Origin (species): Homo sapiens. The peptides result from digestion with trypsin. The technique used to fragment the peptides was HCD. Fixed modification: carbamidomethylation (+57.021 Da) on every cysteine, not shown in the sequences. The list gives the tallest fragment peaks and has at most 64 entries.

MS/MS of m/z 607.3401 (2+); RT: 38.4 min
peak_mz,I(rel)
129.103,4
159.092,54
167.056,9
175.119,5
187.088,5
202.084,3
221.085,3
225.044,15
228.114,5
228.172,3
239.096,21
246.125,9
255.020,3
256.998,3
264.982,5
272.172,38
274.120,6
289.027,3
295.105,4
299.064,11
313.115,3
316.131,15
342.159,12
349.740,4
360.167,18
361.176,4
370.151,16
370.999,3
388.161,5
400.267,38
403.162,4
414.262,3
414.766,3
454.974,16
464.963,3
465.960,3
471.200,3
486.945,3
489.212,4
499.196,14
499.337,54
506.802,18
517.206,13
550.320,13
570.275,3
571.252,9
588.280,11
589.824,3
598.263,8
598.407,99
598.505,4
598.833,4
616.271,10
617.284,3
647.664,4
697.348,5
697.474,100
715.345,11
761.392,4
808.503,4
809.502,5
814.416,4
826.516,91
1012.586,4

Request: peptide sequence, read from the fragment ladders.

The uncharged mass of the precursor at m/z 607.3401 (2+) is 1212.666 Da.

Starting from water plus a proton (19.018), the y series reads from the C-terminus:
y1 175.119: +156.101 = R
y2 272.172: +97.053 = P
y3 400.267: +128.095 = K
y4 499.337: +99.070 = V
y5 598.407: +99.070 = V
y6 697.474: +99.067 = V
y7 826.516: +129.042 = E
y8 1012.586: +186.070 = W
What remains between the final y ion and the whole peptide (MH+)? 201.09 = a gap that could be N + S

b fragments, read from the N-terminus, starting with one proton (1.007):
b ion 202.084: +201.077 = a gap that could be N + S
b ion 388.161: +186.077 = W
b ion 517.206: +129.045 = E
b ion 616.271: +99.065 = V
b ion 715.345: +99.074 = V
b ion 814.416: +99.071 = V
Last b -> MH+ - H2O (whole peptide): 381.25 = an unassigned stretch

Together the steps give (201.077 Da)WEVVVKPR, with each open stretch written as its mass.

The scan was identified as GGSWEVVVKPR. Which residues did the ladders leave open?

- GGS: calculated 201.075, observed 201.077
Whole peptide: calculated 1212.662 Da, measured 1212.666.

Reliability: very strong
Matched peaks: 697.474 (y6) | 598.407 (y5) | 826.516 (y7) | 159.092 (imm. W) | 499.337 (y4) | 272.172 (y2) | 400.267 (y3) | 360.167 (a4) | 506.802 (y8++) | 370.151 (b4-H2O) | 316.131 (int(WE)) | 499.196 (b5-H2O) | 517.206 (b5) | 550.320 (y9++) | 588.280 (a6) | 715.345 (b7) | 616.271 (b6) | 246.125 (int(SW-CO)) | 598.263 (b6-H2O) | 274.120 (int(SW)) | 388.161 (b4) | 175.119 (y1) | 403.162 (int(SWE)) | 1012.586 (y8) | 814.416 (b8) | 808.503 (y7-H2O) | 489.212 (a5) | 598.833 (p-NH3++) | 202.084 (b3) | 228.172 (int(VK))